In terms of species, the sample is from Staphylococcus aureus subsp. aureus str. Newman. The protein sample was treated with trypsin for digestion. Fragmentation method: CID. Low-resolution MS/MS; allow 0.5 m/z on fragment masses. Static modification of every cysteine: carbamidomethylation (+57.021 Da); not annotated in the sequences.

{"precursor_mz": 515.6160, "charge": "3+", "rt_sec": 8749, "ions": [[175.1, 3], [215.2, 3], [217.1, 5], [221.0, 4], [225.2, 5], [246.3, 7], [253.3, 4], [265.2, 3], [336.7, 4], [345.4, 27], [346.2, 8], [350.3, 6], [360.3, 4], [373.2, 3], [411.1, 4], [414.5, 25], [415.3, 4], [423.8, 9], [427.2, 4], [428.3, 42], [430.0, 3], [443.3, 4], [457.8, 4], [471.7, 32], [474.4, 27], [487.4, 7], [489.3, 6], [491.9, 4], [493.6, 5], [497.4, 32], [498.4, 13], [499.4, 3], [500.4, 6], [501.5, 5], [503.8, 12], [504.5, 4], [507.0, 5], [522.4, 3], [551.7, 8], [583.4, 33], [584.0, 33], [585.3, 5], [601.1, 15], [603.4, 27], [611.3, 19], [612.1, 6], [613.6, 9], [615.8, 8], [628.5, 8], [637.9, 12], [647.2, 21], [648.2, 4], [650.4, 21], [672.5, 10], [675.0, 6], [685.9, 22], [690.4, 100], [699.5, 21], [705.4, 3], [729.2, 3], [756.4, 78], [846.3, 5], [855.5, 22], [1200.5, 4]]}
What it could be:
  [Delta:H(2)C(2)]-ILFEVAGVSEEVAR 80%
Neutral mass: 1543.826 Da
Labelled peaks: 175.1: y1 | 225.2: a2 | 246.3: y2 | 253.3: b2 | 345.4: y3 | 423.8: y8 2+ | 428.3: b8 2+ | 471.7: b9 2+ | 474.4: y4 | 585.3: y5-H2O | 601.1: b11 2+ | 603.4: y5 | 628.5: b5 | 637.9: y12-H2O 2+ | 647.2: y12 2+ | 650.4: b12 2+ | 672.5: y6-H2O | 685.9: b13 2+ | 690.4: y6 | 699.5: b6 | 756.4: b7 | 855.5: b8 | 1200.5: b11